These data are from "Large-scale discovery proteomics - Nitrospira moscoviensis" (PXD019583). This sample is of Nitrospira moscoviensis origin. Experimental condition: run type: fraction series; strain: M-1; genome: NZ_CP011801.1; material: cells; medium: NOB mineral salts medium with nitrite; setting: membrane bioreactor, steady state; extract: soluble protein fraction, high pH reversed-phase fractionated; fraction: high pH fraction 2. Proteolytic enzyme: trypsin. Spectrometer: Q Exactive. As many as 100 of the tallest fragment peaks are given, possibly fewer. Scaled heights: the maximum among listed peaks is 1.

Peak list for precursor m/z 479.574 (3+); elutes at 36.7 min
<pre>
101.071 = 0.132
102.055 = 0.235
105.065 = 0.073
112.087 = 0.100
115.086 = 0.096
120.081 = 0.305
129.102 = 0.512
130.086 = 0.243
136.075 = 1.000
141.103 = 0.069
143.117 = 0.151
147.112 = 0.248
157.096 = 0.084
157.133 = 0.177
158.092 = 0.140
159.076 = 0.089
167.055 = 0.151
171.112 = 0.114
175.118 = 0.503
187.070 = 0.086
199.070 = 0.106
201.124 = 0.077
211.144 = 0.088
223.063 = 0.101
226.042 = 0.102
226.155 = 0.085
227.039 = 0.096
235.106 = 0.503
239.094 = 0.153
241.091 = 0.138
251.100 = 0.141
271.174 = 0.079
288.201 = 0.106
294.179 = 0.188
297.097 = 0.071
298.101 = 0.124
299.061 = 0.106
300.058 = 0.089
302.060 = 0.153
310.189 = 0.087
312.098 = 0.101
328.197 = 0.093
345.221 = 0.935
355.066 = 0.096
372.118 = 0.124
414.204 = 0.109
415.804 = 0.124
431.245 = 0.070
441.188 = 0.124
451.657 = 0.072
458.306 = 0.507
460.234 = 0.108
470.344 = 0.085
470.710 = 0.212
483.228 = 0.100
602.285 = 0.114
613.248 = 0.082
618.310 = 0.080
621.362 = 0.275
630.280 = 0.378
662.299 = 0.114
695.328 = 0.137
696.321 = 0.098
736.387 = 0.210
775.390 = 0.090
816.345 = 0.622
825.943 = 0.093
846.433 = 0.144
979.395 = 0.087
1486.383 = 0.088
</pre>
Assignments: 175.118 is y1; 288.201 is y2; 345.221 is y3; 458.306 is y4; 621.362 is y5; 736.387 is y6; 414.204 is b3; 630.280 is b5; 816.345 is b7; 979.395 is b8; 158.092 is y1-NH3; 271.174 is y2-NH3; 328.197 is y3-NH3; 460.234 is y8-NH3^2; 483.228 is b4-H2O; 613.248 is b5-NH3; 602.285 is a5; 143.117 is internal IG-CO; 159.076 is internal AD-CO; 171.112 is internal IG; 187.070 is internal AD; 101.071 is Imm-Q; 102.055 is Imm-E; 112.087 is Imm-R-NH3; 136.075 is Imm-Y
Rank 1: RQESEADYIGLR (firm)
Modified residues: none | Molecular formula: C60H97N19O22 | Theoretical neutral mass: 1435.7056 Da | Backbone bonds with an ion: 8 of 11 | Organism: Nitrospira moscoviensis | Residues the ladder does not order: R1-E3, S4-E5